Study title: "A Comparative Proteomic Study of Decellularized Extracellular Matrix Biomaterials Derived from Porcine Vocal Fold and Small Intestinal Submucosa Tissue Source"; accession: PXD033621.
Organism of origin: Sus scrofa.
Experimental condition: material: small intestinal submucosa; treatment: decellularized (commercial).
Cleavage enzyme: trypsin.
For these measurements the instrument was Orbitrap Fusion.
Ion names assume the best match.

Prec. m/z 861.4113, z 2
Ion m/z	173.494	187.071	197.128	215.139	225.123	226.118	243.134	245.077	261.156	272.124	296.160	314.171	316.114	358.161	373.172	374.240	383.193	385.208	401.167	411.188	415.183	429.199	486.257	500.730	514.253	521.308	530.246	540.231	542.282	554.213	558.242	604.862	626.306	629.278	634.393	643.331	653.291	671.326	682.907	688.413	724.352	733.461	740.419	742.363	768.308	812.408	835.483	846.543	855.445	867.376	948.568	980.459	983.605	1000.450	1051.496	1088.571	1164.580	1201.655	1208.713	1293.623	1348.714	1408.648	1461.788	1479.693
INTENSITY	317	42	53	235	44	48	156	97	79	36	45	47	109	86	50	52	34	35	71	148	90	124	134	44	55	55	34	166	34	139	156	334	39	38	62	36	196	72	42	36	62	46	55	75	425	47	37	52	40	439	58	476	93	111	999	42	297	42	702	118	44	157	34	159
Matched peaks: y4 at 554.21, y6 at 768.31, y7 at 867.38, y8 at 980.46, y9 at 1051.50, y10 at 1164.58, y11 at 1293.62, y12 at 1408.65, y13 at 1479.69, b2 at 243.13, b3 at 314.17, b4 at 429.20, b5 at 558.24, b6 at 671.33, b7 at 742.36, b8 at 855.45, y3-H2O at 373.17, b2-H2O at 225.12, b3-H2O at 296.16, b4-H2O at 411.19, b5-H2O at 540.23, b7-H2O at 724.35, a2 at 215.14, a5 at 530.25, a6 at 643.33, int(AD) at 187.07, int(DE) at 245.08, int(ADE) at 316.11, int(DEI) at 358.16
Possible sequences:
1. ELADEIALVDVM[Dioxidation]EDK, probability 0.90
PTMs: dioxidation on M12; Elemental formula: C72H120N16O30S; Calculated monoisotopic mass: 1720.8077 Da; Cleavages seen: 9 of 14; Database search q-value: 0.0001; Order not fixed by the main ion series: E1-L2, D10-V11, M12-K15